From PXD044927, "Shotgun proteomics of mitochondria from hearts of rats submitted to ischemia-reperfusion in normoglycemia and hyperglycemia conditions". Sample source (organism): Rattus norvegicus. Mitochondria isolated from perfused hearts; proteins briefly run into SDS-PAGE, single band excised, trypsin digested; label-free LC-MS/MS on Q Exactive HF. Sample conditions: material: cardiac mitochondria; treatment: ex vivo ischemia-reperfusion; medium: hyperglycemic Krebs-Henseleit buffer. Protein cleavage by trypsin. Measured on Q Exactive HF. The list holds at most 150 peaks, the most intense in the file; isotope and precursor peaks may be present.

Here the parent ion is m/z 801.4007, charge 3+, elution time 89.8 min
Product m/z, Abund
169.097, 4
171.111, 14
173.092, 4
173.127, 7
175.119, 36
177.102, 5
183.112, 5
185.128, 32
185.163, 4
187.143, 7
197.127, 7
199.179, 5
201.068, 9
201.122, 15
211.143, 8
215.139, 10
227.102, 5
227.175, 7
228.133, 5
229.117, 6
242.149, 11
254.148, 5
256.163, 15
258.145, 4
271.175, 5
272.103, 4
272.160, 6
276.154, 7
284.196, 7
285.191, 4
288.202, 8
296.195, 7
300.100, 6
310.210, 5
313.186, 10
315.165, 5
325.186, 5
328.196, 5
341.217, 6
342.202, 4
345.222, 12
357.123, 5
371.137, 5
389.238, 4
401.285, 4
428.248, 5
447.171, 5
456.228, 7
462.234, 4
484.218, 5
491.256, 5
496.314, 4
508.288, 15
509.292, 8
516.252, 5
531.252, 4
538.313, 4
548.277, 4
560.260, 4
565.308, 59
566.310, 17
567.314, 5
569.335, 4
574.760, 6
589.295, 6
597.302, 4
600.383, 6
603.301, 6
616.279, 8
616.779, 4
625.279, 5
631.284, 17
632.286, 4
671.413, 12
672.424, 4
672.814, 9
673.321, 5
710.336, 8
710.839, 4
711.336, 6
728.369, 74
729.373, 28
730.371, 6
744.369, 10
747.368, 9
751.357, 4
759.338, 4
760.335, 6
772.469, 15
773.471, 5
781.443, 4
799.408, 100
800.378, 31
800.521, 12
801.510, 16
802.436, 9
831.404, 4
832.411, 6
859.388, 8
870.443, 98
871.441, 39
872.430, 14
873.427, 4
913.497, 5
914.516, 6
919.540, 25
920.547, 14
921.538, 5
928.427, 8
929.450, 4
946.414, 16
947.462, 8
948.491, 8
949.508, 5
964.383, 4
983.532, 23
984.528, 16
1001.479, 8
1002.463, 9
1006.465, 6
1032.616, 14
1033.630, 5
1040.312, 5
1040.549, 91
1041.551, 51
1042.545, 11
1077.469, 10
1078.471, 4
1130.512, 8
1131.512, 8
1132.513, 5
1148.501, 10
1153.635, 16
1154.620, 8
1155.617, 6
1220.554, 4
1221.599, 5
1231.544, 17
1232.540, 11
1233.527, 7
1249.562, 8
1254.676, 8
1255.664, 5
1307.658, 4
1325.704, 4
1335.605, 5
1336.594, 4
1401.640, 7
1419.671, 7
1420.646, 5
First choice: LAAC(nem)FLDSMATLGLAAYGYGIR - 99%
Modified residues: N-ethylmaleimide on C4
Calculated mass: 2401.1810 Da
Error: -0.3 ppm
Intensity explained: 65%
Cleavages seen: 20 of 21
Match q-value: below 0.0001
Explained peaks: 171.111: int. LG, 173.092: int. AT, 175.119: y1, 185.128: b2, 187.143: int. TL-CO, 197.127: int. TL-H2O, 201.122: int. LD-CO, 215.139: int. TL, 229.117: int. LD, 242.149: int. GLA, 254.148: int. TLG-H2O, 256.163: b3, 271.175: y2-NH3, 272.103: int. AC(nem)-CO, 272.160: int. TLG, 284.196: int. LGL, 288.202: y2, 300.100: int. AC(nem), 313.186: int. GLAA, 328.196: y3-NH3, 345.222: y3, 371.137: int. AAC(nem), 447.171: int. AC(nem)F, 456.228: a4, 484.218: b4, 491.256: y4-NH3, 508.288: y4, 509.292: y4 iso1, 548.277: y5-NH3, 565.308: y5, 566.310: y5 iso1, 567.314: y5 iso2, 631.284: b5, 632.286: b5 iso1, 728.369: y6, 729.373: y6 iso1, 730.371: y6 iso2, 744.369: b6, 799.408: y7, 831.404: a7, 859.388: b7, 870.443: y8, 871.441: y8 iso1, 928.427: b8-H2O, 946.414: b8, 983.532: y9, 984.528: y9 iso1, 1040.549: y10, 1041.551: y10 iso1, 1042.545: y10 iso2, 1077.469: b9, 1078.471: b9 iso1, 1130.512: b10-H2O, 1131.512: b10-H2O iso1, 1132.513: b10-H2O iso2, 1148.501: b10, 1153.635: y11, 1231.544: b11-H2O, 1232.540: b11-H2O iso1, 1249.562: b11, 1254.676: y12, 1325.704: y13, 1401.640: b13-H2O, 1419.671: b13